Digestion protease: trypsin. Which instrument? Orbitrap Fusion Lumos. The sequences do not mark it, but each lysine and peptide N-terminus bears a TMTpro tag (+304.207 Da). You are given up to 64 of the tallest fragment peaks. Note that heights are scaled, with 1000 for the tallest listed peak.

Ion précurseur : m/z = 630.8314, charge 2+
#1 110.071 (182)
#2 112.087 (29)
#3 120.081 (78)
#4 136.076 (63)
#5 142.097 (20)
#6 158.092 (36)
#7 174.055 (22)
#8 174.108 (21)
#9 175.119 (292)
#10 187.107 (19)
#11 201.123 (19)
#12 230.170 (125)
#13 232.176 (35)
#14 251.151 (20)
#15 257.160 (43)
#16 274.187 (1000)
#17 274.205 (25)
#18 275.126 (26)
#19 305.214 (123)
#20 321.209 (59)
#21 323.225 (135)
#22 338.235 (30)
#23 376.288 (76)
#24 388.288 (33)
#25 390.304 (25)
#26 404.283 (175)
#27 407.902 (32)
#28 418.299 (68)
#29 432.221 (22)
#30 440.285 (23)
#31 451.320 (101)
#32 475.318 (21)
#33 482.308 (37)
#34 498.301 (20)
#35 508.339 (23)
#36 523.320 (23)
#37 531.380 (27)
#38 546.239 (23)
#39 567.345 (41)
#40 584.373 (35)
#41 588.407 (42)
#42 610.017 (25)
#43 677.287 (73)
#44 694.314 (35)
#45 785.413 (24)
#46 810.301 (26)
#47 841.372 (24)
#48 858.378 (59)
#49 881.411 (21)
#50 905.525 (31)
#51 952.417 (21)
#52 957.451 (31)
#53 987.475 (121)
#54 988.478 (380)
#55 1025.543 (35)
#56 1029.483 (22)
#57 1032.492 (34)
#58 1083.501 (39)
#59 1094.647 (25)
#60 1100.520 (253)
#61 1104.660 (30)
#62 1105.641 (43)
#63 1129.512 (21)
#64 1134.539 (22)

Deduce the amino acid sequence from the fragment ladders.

Converting the precursor at m/z 630.8314 (2+) to neutral mass gives 1259.648 Da.

y series from the C-terminal end, starting value H2O + H+ (19.018):
y1 175.119: +156.101 = R
y2 274.187: +99.068 = V
y 694.314: +420.127 = a gap of unknown composition
Going from the last y ion to the whole peptide (MH+): 566.34 = a gap consistent with V + Y, after taking off the terminal +304.21

b series | from N-terminus | start H+ (1.007):
b1 404.283: +403.276 = V with the terminal +304.21
b2 567.345: +163.062 = Y
b 785.413: +218.068 = a gap consistent with A + M(+15.99), or M + S
b 987.475: +202.062 = a gap consistent with A + M, or C + V, or D + S
Beyond the last b ion, up to the whole peptide (MH+, less water): 255.17 = a gap consistent with R + V

Result: VY<218.068><202.062>VR, incomplete where a mass is shown.

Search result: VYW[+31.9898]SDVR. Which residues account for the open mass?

The gap of 218.068 is W[+31.9898], calculated 218.069.
The gap of 202.062 is SD, calculated 202.059.
Calculated mass 1259.647 Da; observed 1259.648 Da.

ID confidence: fairly confident, 90%
Fragment matches: 112.087 [R-17 immonium] | 136.076 [Y immonium] | 158.092 [y1-17] | 175.119 [y1] | 257.160 [y2-17] | 274.187 [y2] | 305.214 [tag ion] | 376.288 [a1] | 404.283 [b1] | 567.345 [b2] | 677.287 [y5-17] | 694.314 [y5] | 785.413 [b3] | 987.475 [b5]